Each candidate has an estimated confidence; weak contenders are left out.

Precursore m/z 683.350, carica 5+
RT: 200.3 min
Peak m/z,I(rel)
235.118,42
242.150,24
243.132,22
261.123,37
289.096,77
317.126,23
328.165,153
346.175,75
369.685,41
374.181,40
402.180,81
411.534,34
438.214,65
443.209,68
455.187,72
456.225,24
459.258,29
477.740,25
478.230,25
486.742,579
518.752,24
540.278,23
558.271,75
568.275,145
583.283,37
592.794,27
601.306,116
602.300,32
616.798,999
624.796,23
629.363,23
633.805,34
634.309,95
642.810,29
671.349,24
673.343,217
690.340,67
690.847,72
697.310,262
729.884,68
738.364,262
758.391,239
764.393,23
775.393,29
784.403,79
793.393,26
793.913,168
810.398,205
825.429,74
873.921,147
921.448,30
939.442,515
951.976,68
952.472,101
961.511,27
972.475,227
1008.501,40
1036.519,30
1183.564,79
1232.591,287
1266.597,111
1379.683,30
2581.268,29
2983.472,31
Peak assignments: int. PH = 235.118, int. AGL = 242.150, int. LE = 243.132, int. PY = 261.123, int. C(cam)AG = 289.096, int. GVC(cam) = 317.126, int. PFT-H2O = 328.165, int. PFT = 346.175, y6^2 = 369.685, int. C(cam)AGL = 402.180, y10^3 = 411.534, y7^2 = 438.214, b4 = 455.187, int. PFTL = 459.258, y8-H2O^2 = 477.740, y8-NH3^2 = 478.230, y8^2 = 486.742, b9^2 = 518.752, a5 = 540.278, b5 = 568.275, b10-H2O^2 = 583.283, y5 = 601.306, y10^2 = 616.798, int. PFTLLG = 629.363, b11-H2O^2 = 633.805, b11^2 = 642.810, y11^2 = 673.343, b12-H2O^2 = 690.340, b12-H2O^2 M+1 = 690.847, b6 = 697.310, y12^2 = 729.884, y6 = 738.364, y13^2 = 758.391, b14-H2O^2 = 775.393, b14^2 = 784.403, y14^2 = 793.913, b7 = 810.398, y22^3 = 825.429, y15^2 = 873.921, b8 = 939.442, y17^2 = 951.976, y17^2 M+1 = 952.472, y8 = 972.475, b10 = 1183.564, y10 = 1232.591, b11-H2O = 1266.597, b12-H2O = 1379.683
Candidate peptides:
1. DTTHLEIEPFTLLGVC(cam)AGLIPYPHHNQSPR 99%
PTMs: carbamidomethylation on C16
Calculated monoisotopic mass: 3411.7034 Da
Bond coverage: 20 of 29
Order not fixed by the main ion series: D1-H4, P21-Y22, N26-R30

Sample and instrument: The sample is from Homo sapiens. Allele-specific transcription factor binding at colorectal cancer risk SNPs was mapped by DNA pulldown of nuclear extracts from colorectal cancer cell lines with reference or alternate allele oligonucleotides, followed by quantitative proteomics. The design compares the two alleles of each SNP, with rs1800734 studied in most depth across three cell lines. Sample details: strain: LoVo. Cleaved with trypsin. Fragmentation = HCD.